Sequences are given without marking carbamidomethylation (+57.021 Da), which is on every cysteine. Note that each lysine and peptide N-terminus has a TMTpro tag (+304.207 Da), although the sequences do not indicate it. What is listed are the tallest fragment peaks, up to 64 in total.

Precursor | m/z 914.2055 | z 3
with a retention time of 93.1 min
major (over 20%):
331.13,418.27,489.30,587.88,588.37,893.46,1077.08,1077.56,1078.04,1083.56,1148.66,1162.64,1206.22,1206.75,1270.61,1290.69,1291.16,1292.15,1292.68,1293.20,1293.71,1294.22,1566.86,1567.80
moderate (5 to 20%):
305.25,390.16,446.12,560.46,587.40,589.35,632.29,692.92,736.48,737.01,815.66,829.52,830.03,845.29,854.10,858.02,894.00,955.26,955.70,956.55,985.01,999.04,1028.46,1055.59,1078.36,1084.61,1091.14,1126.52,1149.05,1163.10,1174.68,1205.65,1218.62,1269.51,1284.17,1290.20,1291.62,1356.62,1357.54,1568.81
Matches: {"IAVPGKPLSWGAPLLADDGVR": 0.99}
Error: +0.5 ppm; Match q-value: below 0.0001; From protein: Secreted protein (KY5_7565, A0A291QM91); Residues: 286-306; Species: Streptomyces formicae
Assignments: 331.13 is y3; 446.12 is y4; 632.29 is y6; 1083.56 is y11; 1269.51 is y12; 1356.62 is y13; 1566.86 is y15; 1028.46 is y17^2; 1077.56 is y18^2; 1126.52 is y19^2; 1162.64 is y20^2; 418.27 is b1; 489.30 is b2; 588.37 is b3; 1174.68 is b6; 587.88 is b6^2; 692.92 is b8^2; 736.48 is b9^2; 829.52 is b10^2; 858.02 is b11^2; 893.46 is b12^2; 999.04 is b14^2; 1055.59 is b15^2; 1091.14 is b16^2; 1148.66 is b17^2; 1205.65 is b18^2; 1284.17 is b20^2; 560.46 is a3; 589.35 is b3 13C; 1084.61 is y11 13C; 1357.54 is y13 13C

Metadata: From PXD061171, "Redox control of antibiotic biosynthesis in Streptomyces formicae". Sample from Streptomyces formicae. Sample conditions: material: whole-cell biomass; medium: SFM agar; time: 5 days growth. The proteins were cleaved with trypsin. The instrument was Orbitrap Eclipse, and the fragmentation method was CID. Fragment tolerance: 0.5 m/z.